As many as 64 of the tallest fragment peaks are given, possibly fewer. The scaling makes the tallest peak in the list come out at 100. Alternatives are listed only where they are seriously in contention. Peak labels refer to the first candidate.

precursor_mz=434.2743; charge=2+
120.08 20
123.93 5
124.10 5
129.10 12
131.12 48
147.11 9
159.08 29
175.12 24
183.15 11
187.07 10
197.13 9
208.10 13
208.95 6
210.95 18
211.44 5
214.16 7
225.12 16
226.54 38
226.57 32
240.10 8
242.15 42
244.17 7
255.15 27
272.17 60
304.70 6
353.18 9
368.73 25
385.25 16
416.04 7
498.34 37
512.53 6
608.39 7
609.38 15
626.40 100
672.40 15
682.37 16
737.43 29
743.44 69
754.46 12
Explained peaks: 626.40 y5, 272.17 y2, 242.15 b2, 498.34 y4, 737.43 y6-NH3, 255.15 y2-NH3, 175.12 y1, 385.25 y3, 225.12 b2-NH3, 609.38 y5-NH3, 754.46 y6, 353.18 b3-NH3, 214.16 a2
Candidate sequences:
1. LQQLIPR, 0.99
Calculated mass: 866.5338 Da
Explained intensity: 47%
Backbone bonds with an ion: 6 of 6
Stretches of unproven order: none

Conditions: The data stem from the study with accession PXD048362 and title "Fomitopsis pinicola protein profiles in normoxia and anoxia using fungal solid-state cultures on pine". The sample material stems from Fomitopsis pinicola. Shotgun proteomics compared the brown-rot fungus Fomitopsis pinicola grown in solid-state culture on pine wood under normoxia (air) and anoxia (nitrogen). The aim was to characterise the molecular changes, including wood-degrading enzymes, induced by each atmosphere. The peptides result from digestion with trypsin. Instrument used: Orbitrap Exploris 480.